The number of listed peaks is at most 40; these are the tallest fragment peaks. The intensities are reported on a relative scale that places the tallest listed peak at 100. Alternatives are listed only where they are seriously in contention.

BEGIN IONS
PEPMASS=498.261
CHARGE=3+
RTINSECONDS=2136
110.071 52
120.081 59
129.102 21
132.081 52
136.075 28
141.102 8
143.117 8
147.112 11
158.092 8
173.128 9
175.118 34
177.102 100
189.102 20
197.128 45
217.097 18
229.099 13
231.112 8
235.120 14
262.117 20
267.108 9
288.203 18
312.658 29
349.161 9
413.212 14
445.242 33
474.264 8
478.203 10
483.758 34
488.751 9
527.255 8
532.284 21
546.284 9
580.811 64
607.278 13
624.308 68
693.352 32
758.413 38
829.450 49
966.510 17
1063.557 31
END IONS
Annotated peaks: 175.118 -> y1 +R; 474.264 -> y4 +GLE; 758.413 -> y8; 829.450 -> y9 +A; 966.510 -> y10 +H; 483.758 -> y10(2+); 1063.557 -> y11 +P; 532.284 -> y11(2+); 580.811 -> y12(2+) +P; 262.117 -> b2 +[Carbamidomethyl]-FG; 527.255 -> b5 +APP; 158.092 -> y1-NH3; 177.102 -> a1; 235.120 -> int(PH); 110.071 -> imm. H; 120.081 -> imm. F
Candidate: [Carbamidomethyl]-FGAPPHAGGGIGLER (0.60) / other (0.40)

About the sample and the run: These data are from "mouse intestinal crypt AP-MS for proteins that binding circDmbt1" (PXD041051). Sample source (organism): Mus musculus. Biotin-coupled circDmbt1 or control RNA probe bound to avidin magnetic beads, incubated with intestinal crypt protein extract; bound proteins eluted, silver stained and analysed by LC-MS/MS on a Q Exactive. Recorded for this sample: material: intestinal crypt protein extract; treatment: circDmbt1 RNA probe pull-down; extract: biotin RNA probe pull-down eluate. The proteins had been digested by trypsin. MS/MS on Q Exactive, fragmentation by HCD.